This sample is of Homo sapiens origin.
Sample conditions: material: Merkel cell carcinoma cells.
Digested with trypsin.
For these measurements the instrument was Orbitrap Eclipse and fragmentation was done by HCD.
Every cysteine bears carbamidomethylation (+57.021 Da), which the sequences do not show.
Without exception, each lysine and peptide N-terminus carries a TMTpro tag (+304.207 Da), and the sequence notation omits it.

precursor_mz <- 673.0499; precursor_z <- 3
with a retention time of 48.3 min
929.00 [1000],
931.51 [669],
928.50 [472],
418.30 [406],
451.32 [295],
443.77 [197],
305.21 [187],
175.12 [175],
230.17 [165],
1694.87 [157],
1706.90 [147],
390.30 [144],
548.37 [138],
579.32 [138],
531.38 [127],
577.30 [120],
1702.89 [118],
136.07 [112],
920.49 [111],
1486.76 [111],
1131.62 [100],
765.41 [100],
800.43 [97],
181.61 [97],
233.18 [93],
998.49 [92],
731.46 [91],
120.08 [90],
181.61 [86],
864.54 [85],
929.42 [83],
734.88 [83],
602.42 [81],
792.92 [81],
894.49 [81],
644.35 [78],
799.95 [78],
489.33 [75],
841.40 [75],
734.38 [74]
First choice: LIAEEGVDSLNVK + a sodium ion in place of a proton (+21.982 Da) (site open)
ID confidence: very likely
Protein match: Mitochondrial proton/calcium exchanger protein (LETM1, O95202) | Location: 361-373 | Taxon: Homo sapiens
Interpreted peaks:
305.21: cleaved tag
390.30: a1
418.30: b1
451.32: y1
531.38: b2
579.32: y8++
602.42: b3
731.46: b4
734.88: y11-H2O++
800.43: y12++
864.54: y5
1486.76: y11